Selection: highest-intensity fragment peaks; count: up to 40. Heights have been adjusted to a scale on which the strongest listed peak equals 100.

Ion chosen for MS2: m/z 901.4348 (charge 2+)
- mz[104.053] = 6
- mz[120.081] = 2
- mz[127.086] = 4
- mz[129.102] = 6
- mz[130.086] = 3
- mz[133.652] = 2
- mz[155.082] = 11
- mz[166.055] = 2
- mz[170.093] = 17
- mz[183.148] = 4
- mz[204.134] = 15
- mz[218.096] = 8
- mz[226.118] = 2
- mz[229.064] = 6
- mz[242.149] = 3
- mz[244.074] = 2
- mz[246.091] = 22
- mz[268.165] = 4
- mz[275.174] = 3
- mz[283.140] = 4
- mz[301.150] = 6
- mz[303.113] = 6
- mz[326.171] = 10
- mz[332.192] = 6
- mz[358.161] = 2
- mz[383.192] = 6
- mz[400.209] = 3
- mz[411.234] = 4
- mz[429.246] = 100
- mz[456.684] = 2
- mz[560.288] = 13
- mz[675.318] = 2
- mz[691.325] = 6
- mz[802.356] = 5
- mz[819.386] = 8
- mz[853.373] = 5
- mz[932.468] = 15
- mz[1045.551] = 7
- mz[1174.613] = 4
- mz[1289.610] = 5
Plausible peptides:
#1 NMGPLDELLQMMPGAGK [99%]
Formula: C76H128N20O24S3
Monoisotopic mass: 1800.8572 Da
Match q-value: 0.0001
Protein match: Signal recognition particle protein (ffh, P37105)
Protein positions: 343-359
Measured neutral mass: 1800.855 Da
Peaks accounted for: 204.13 [y2]; 275.17 [y3]; 332.19 [y4]; 429.25 [y5]; 560.29 [y6]; 691.33 [y7]; 819.39 [y8]; 932.47 [y9]; 1045.55 [y10]; 1289.61 [y12]; 246.09 [b2]; 303.11 [b3]; 129.10 [y1-H2O]; 130.09 [y1-NH3]; 802.36 [y8-NH3]; 229.06 [b2-NH3]; 853.37 [b8-NH3]; 218.10 [a2]; 127.09 [int(GP-CO)]; 155.08 [int(GP)]; 226.12 [int(PGA)]; 242.15 [int(LQ)]; 268.17 [int(GPL)]; 283.14 [int(PGAG)]; 326.17 [int(PLD)]; 358.16 [int(LDE)]; 383.19 [int(GPLD)]; 104.05 [immonium M]

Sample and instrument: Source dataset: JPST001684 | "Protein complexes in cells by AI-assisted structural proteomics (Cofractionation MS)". The sample originates from Bacillus subtilis subsp. subtilis str. 168. Experimental condition: strain: 168. Proteins were subjected to digestion with trypsin. MS instrument: Q Exactive.